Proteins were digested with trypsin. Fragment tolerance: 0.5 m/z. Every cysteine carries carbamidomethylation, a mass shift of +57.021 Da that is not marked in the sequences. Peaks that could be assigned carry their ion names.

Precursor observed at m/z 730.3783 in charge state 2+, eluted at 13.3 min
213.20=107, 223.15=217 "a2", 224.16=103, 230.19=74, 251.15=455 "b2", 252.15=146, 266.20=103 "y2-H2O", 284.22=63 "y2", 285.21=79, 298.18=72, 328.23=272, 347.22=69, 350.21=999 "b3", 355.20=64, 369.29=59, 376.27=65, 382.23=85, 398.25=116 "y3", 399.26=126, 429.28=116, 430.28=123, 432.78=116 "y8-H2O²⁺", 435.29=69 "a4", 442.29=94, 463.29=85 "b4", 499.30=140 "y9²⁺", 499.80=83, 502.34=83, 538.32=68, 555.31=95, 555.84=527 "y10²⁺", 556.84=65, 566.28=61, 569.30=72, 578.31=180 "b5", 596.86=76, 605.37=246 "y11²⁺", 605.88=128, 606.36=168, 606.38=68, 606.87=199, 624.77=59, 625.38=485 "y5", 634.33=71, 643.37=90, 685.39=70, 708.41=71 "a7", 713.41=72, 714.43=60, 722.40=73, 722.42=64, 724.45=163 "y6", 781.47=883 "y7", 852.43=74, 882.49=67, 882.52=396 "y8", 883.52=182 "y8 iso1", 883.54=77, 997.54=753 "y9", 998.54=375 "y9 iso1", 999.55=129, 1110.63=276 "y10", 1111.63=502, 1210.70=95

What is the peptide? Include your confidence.
SYVIDTGVNINHK
Posterior probability: 0.99

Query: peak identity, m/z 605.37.
The m/z 605.37 peak is y11²⁺, meaning the last 11 residues (VIDTGVNINHK), charge 2+.

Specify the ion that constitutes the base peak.
m/z 350.21: b3, the first 3 residues (SYV), charge 1+.